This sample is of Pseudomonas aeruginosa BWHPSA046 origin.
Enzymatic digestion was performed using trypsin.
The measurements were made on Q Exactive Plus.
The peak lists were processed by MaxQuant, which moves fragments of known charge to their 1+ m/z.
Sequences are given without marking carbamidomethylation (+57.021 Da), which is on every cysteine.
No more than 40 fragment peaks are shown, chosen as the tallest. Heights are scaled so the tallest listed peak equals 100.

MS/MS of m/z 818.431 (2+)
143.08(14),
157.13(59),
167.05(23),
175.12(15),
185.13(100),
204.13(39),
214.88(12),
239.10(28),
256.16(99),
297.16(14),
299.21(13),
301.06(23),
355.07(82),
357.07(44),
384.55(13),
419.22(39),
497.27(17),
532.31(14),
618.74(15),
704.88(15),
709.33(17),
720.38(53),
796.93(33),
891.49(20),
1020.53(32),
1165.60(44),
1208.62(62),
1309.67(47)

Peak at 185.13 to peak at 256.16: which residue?
Difference 71.03, in line with alanine (A) (residue mass 71.04).

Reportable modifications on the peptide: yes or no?
Yep: carbamylation on K9.

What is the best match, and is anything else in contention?
ALAATSTEK[Carbamyl]STINTGK - 0.90

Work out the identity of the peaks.
internal AA 143.08, a2 157.13, b2 185.13, y2 204.13, b3 256.16, y4 419.22, b6-H2O 497.27, y5 532.31, y7 720.38, y8 891.49, y9 1020.53, y11 1208.62, y12 1309.67